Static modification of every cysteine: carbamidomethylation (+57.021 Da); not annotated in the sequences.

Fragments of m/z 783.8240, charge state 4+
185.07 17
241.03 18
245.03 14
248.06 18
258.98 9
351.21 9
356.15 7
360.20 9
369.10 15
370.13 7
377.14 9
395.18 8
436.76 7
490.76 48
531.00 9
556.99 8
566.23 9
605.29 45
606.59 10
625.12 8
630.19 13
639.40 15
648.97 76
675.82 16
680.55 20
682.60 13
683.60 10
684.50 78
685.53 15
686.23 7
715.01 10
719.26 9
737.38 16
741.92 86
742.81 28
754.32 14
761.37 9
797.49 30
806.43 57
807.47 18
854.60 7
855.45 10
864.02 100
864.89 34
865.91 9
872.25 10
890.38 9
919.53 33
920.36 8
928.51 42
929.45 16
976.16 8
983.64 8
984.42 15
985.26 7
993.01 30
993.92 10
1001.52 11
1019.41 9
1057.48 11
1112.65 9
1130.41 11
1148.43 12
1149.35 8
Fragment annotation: {"y1+": 185.07, "y2+": 351.21, "y5+": 737.38, "y7++": 490.76, "y10++": 605.29, "y11++": 648.97, "y12++": 684.50, "y13++": 741.92, "y14++": 806.43, "y15++": 864.02, "y16++": 928.51, "y17++": 993.01, "y18++": 1057.48, "b3+": 395.18, "b7+": 890.38, "b9+": 1148.43, "b10++": 639.40, "y14-H2O++": 797.49, "b2-H2O+": 248.06, "b3-H2O+": 377.14, "b8-H2O+": 1001.52, "b9-H2O+": 1130.41, "b12++ or b20+++": 761.37, "b8+ or b18++": 1019.41, "b9+ 13C": 1149.35}
First choice: EK(+8)EK(+8)EDDEEEEDEDASGGDQDQEER(+10)R(+10)
Conf.: confident
Modifications: a heavy SILAC label on K2, a heavy SILAC label on K4, a heavy SILAC label on R25 and a heavy SILAC label on R26; Formula: C94[13C]24H182N24[15N]12O62; Calculated mass: 3131.2645 Da; Precursor mass error: +0.8 ppm; Matched intensity: 61%; Cleavages seen: 15 of 25; Species: Homo sapiens; Observed mass: 3131.267 Da; Residues the ladder does not order: E1-E3, K4-D7, G17-D19, Q20-D21, Q22-E24

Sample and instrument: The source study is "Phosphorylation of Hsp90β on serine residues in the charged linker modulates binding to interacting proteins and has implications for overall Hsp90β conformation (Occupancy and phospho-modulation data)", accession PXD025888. Sample from Homo sapiens. Analysis was carried out on Orbitrap Fusion. Fragment masses are of low resolution, good to about 0.5 m/z.